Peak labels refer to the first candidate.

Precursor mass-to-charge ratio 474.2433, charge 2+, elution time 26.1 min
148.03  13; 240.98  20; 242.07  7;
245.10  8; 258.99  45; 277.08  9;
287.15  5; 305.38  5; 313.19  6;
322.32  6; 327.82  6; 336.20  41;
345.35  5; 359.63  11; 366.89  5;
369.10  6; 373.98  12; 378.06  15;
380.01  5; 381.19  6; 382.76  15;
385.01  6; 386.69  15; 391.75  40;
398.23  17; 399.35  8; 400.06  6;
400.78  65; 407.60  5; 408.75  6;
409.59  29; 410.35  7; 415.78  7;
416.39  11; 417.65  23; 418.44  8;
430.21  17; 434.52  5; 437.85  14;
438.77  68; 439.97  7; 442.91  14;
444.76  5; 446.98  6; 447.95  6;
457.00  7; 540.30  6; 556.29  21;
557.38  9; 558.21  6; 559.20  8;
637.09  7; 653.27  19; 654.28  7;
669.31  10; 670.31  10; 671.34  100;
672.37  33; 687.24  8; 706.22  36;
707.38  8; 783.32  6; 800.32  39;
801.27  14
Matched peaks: y1 +E at 148.03, y2 +E at 277.08, y6 at 706.22, y7^2 +K at 417.65, b3 +LKR at 398.23, b5 +SA at 556.29, b6 +D at 671.34, b6^2 at 336.20, b7 +E at 800.32, b7^2 at 400.78, y2-H2O at 258.99, y3-H2O at 373.98, b3-NH3 at 381.19, b6-H2O at 653.27, b7-NH3 at 783.32, b5 13C at 557.38, b6 13C at 672.37, y6 13C at 707.38, b7 13C at 801.27
Possible identities: {"LKRSADEE": "99%"}
PTMs: none; Calculated mass: 946.4720 Da; Cleavages seen: 6 of 7; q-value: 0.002; Source protein: ATP-dependent RNA helicase dbp3 (dbp3, Q10202); Location: 58-65; Measured neutral mass: 946.472 Da; Order not shown by the fragments: S4-A5

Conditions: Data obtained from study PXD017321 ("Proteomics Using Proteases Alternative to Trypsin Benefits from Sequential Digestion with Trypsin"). The sample was sourced from Schizosaccharomyces pombe OY26. Conditions of this sample: strain: oy26; material: whole cell lysate; extract: in-gel digest with GluC. Enzymatic digestion was performed using Glu-C. Measured on LTQ Orbitrap Elite (CID). The fragment scans are low resolution (about ±0.5 m/z).